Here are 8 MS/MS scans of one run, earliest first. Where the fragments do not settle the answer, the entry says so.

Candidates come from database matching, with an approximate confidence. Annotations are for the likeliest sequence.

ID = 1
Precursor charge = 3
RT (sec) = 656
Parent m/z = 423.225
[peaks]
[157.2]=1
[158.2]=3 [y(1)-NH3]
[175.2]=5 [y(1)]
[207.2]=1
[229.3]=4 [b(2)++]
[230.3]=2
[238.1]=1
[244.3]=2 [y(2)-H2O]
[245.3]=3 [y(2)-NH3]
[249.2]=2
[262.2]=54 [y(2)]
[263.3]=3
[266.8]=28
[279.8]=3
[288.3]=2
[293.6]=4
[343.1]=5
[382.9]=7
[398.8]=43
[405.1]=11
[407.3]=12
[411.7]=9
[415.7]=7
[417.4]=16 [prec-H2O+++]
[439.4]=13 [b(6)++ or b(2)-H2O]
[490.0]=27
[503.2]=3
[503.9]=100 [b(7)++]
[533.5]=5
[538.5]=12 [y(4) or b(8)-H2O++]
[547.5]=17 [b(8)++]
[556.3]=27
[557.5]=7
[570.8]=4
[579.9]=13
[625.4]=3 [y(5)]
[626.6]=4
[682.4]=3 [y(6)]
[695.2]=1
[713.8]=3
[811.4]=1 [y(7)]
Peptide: [TMT6plex]-AREGSFESR
Match confidence: firm
Not ruled out: none
Modified residues: a TMT 6/10/11-plex tag on the N-terminus | Neutral mass: 1266.653 Da

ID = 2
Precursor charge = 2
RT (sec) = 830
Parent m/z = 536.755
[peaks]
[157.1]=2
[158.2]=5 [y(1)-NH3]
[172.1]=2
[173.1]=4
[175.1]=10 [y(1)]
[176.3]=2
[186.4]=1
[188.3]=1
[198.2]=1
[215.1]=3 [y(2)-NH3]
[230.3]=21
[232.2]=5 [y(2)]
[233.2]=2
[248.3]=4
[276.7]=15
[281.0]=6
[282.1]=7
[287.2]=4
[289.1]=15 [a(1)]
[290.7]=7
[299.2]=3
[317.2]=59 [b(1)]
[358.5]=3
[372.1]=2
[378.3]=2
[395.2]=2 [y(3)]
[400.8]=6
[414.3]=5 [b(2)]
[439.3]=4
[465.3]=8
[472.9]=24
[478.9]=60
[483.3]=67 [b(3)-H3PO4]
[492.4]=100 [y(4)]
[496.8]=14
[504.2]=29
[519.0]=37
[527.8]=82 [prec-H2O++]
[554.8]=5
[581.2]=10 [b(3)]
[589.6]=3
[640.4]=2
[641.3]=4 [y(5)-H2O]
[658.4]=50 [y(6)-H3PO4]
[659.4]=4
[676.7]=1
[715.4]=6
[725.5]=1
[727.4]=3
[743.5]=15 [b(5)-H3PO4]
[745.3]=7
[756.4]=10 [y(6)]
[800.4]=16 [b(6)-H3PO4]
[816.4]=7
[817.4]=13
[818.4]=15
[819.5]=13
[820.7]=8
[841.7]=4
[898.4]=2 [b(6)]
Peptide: [TMT6plex]-SPS[Phospho]PYGR
Match confidence: firm
Not ruled out: none
Modified residues: a TMT 6/10/11-plex tag on the N-terminus and phosphorylation on S3 | Neutral mass: 1071.495 Da

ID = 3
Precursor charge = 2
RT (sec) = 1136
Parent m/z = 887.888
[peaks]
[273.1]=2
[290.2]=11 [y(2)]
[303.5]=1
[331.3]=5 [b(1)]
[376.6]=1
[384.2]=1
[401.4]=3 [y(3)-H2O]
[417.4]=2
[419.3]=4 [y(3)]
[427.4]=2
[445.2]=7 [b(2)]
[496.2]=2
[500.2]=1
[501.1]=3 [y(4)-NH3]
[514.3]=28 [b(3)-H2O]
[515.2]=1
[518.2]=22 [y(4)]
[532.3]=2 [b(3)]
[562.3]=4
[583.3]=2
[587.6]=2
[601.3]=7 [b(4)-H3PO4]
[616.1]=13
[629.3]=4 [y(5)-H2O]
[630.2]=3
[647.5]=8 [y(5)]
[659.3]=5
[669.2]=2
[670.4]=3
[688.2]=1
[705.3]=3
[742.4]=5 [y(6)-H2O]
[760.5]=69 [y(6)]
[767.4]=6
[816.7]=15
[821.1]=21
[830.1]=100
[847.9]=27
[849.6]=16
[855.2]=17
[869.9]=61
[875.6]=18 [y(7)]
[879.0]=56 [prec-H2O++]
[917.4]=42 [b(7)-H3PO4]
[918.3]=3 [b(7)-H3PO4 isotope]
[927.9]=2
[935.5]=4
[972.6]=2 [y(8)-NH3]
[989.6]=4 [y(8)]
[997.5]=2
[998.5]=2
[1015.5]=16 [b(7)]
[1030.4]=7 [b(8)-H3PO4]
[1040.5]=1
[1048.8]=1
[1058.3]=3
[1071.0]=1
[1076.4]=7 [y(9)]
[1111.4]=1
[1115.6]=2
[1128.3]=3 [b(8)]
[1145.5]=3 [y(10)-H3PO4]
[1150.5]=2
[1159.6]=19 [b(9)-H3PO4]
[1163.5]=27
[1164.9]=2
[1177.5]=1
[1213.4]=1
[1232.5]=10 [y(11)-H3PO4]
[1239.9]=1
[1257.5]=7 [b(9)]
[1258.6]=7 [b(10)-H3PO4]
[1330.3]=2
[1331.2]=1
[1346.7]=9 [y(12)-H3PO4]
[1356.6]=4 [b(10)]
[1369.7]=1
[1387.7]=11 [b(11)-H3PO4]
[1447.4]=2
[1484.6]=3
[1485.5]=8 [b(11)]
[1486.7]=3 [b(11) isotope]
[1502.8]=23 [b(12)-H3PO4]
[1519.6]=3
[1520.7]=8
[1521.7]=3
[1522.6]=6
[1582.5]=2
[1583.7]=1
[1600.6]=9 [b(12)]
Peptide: [TMT6plex]-TNSS[Phospho]SNDLEVEDR
Match confidence: tentative
Not ruled out: [TMT6plex]-TNS[Phospho]SSNDLEVEDR, speculative; [TMT6plex]-TNSSS[Phospho]NDLEVEDR, speculative
Positional isomers that this scan does not fully resolve.
Neutral mass: 1773.761 Da

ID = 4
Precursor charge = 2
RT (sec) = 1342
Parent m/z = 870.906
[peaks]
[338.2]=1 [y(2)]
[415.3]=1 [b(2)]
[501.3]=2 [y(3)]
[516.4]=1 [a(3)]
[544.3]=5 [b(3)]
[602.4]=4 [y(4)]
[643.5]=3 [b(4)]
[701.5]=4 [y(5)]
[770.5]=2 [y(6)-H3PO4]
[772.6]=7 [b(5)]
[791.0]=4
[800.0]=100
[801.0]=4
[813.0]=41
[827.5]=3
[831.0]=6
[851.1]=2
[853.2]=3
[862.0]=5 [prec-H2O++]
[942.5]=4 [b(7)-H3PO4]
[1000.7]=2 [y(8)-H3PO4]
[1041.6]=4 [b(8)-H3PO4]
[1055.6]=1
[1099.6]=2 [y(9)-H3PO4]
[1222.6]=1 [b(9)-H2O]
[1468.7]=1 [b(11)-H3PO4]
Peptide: [TMT6plex]-GQEVETS[Phospho]VTYYR
Match confidence: good
Not ruled out: [TMT6plex]-GQEVET[Phospho]SVTYYR, speculative
Positional isomers that this scan does not fully resolve.
Modified residues: a TMT 6/10/11-plex tag on the N-terminus and phosphorylation on S7 | Neutral mass: 1739.797 Da

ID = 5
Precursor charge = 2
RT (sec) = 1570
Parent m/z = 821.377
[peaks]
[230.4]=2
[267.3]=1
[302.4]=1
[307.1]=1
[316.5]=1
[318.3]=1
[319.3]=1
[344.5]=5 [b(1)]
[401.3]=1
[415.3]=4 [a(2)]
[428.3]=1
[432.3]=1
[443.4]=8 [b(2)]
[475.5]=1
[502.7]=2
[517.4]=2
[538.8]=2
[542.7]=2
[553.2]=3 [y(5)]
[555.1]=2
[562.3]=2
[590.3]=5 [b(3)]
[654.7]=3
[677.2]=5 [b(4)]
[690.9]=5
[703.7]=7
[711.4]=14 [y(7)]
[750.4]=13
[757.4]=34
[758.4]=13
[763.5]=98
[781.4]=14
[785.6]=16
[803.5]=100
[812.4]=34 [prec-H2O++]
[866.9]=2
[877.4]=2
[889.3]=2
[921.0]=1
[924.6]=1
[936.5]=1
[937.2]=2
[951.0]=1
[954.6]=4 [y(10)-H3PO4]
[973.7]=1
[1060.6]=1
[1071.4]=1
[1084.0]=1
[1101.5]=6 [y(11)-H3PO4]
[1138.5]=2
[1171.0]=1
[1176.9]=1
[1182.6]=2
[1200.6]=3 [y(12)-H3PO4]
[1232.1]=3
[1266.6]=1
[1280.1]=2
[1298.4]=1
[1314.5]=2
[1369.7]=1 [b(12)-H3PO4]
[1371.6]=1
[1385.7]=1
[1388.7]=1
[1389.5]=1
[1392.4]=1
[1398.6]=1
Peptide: [TMT6plex]-NVFSSS[Phospho]GTSFSGR
Match confidence: tentative
Not ruled out: [TMT6plex]-NVFSS[Phospho]SGTSFSGR, speculative; [TMT6plex]-NVFS[Phospho]SSGTSFSGR, speculative
Positional isomers that this scan does not fully resolve.
Neutral mass: 1640.739 Da

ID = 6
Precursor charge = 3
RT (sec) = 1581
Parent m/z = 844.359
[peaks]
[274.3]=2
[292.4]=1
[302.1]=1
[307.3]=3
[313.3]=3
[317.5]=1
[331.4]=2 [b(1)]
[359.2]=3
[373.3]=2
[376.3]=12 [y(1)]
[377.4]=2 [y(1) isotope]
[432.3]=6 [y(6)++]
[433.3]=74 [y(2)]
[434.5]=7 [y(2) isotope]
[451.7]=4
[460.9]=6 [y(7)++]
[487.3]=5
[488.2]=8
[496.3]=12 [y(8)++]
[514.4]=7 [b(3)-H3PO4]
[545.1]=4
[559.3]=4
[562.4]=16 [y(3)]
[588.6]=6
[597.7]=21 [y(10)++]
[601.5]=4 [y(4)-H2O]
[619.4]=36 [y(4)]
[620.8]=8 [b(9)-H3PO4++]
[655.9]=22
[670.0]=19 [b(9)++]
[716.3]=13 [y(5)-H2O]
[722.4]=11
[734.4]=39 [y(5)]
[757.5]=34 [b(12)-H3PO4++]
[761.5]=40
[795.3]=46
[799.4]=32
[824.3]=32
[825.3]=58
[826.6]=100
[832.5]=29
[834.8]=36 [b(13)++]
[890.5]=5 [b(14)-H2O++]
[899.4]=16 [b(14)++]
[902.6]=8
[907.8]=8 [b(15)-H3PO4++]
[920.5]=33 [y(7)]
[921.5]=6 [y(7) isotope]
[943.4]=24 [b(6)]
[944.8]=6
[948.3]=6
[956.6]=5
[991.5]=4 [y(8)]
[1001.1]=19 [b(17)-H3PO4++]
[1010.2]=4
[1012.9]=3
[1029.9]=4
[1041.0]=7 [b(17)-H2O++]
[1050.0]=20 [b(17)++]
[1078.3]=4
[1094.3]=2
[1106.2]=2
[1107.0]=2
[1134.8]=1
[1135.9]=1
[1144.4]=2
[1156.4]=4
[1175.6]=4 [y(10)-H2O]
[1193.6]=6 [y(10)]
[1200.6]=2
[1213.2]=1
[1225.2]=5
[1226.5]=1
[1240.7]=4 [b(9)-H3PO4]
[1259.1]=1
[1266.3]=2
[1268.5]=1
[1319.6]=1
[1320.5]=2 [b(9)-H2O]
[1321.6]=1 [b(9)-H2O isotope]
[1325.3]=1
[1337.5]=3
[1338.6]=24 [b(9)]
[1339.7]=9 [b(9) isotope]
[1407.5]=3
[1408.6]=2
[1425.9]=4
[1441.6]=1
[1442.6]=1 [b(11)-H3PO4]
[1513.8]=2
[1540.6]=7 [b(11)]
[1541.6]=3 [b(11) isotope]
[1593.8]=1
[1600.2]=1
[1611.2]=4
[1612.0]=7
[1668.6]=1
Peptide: [TMT6plex]-TNS[Phospho]PAYS[Phospho]DISDAGEDGEGK[TMT6plex]
Match confidence: fair
Not ruled out: [TMT6plex]-TNS[Phospho]PAY[Phospho]SDISDAGEDGEGK[TMT6plex], speculative
Positional isomers that this scan does not fully resolve.
Neutral mass: 2530.055 Da

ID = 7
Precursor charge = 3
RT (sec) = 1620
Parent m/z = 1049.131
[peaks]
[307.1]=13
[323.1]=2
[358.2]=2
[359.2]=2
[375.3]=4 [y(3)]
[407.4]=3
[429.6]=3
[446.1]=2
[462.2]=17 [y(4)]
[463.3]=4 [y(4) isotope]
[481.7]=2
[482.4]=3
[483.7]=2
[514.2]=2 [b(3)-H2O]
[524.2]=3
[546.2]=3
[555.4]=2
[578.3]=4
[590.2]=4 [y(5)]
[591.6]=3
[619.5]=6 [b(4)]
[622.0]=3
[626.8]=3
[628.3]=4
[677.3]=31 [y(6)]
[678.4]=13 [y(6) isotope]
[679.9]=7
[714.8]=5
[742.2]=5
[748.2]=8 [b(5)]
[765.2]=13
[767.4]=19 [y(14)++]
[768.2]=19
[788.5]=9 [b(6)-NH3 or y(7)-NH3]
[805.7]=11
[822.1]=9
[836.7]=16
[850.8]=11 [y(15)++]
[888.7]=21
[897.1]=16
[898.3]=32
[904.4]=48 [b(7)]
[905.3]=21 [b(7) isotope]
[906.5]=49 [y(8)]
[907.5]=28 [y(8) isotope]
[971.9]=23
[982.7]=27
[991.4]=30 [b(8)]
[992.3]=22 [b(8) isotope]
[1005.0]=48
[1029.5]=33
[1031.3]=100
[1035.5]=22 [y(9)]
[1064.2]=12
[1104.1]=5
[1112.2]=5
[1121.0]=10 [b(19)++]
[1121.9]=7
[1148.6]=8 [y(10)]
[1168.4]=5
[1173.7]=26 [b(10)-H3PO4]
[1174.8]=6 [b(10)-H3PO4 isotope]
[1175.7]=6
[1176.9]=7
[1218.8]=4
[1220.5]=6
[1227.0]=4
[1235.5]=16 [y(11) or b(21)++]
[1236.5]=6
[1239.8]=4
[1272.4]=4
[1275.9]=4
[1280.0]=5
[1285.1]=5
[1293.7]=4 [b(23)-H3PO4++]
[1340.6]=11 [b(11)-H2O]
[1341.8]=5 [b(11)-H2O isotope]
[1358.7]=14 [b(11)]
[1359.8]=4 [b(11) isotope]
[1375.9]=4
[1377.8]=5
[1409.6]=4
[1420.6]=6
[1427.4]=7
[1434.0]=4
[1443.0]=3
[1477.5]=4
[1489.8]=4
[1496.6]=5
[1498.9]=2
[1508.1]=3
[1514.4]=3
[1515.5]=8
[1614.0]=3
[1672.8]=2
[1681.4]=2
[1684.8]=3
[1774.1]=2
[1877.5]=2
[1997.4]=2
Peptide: [TMT6plex]-SQSSEGVSS[Phospho]LSSS[Phospho]PSNSLETQSQSLSR
Match confidence: tentative
Not ruled out: [TMT6plex]-SQSSEGVSSLS[Phospho]SS[Phospho]PSNSLETQSQSLSR, speculative; [TMT6plex]-SQSSEGVS[Phospho]SLSSS[Phospho]PSNSLETQSQSLSR, speculative; [TMT6plex]-SQSSEGVSS[Phospho]LSS[Phospho]SPSNSLETQSQSLSR, speculative
Positional isomers that this scan does not fully resolve.
Neutral mass: 3144.371 Da

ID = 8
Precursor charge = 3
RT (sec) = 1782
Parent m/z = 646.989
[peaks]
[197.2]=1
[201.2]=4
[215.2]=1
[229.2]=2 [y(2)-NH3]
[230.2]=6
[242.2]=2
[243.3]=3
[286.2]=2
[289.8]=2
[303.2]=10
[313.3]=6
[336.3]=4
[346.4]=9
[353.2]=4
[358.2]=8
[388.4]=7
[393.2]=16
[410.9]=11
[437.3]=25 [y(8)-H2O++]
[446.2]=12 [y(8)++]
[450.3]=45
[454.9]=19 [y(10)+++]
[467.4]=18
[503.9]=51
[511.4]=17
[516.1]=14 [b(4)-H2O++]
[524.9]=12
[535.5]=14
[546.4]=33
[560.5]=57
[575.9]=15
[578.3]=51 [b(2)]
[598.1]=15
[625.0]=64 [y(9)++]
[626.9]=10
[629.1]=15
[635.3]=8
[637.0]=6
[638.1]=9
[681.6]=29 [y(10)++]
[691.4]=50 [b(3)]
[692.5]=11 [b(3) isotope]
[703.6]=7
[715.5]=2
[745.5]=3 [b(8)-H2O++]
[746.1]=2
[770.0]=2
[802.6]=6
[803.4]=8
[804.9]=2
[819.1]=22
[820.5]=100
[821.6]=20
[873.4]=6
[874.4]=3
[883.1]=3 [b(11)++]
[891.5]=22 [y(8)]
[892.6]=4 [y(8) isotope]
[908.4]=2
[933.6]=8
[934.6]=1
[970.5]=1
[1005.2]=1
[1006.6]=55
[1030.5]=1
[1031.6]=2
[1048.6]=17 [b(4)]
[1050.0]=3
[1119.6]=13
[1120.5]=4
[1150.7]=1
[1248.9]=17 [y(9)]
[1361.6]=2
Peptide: [TMT6plex]-S[Phospho]T[Phospho]IK[TMT6plex]PSQM[Oxidation]SVAR
Match confidence: tentative
Not ruled out: none
Neutral mass: 1937.945 Da

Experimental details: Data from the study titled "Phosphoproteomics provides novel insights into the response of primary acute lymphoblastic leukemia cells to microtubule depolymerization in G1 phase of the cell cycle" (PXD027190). The sample under study is from Homo sapiens. The sample: strain: ALL-5 primary acute lymphoblastic leukemia cells; material: cells (G1 phase, elutriated); health: acute lymphoblastic leukemia; medium: Iscove's Modified Dulbecco's Medium with supplements; extract: phosphopeptide enriched (TiO2 and Fe-NTA). Proteins were digested with trypsin. Run on Orbitrap Fusion Lumos. The fragment scans are low resolution (about ±0.5 m/z).